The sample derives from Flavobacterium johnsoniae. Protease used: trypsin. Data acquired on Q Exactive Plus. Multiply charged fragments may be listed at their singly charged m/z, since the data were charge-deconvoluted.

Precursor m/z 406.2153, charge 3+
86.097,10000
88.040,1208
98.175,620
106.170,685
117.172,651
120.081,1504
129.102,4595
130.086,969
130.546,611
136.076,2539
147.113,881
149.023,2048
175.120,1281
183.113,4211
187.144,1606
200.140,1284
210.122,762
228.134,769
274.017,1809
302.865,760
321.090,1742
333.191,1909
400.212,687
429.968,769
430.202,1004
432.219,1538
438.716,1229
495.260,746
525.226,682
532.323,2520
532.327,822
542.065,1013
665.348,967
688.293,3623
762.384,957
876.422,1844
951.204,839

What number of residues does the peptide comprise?
10 residues long.

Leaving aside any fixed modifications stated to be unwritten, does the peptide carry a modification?
No.

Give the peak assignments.
y1	147.113
y2	333.191
y4	532.323
y6	762.384
y7	876.422
y7^2+	438.716
y8^2+	495.260
b2	228.134
y1-H2O	129.102
y1-NH3	130.086
y7-NH3^2+	430.202
b2-H2O	210.122
a2	200.140
parent-H2O^3+	400.212
Imm-L/I	86.097
Imm-D	88.040

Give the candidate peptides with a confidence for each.
1) QVINDDAKWK	0.99

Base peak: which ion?
Identity of m/z 86.097: Imm-L/I - the immonium ion of leucine or isoleucine.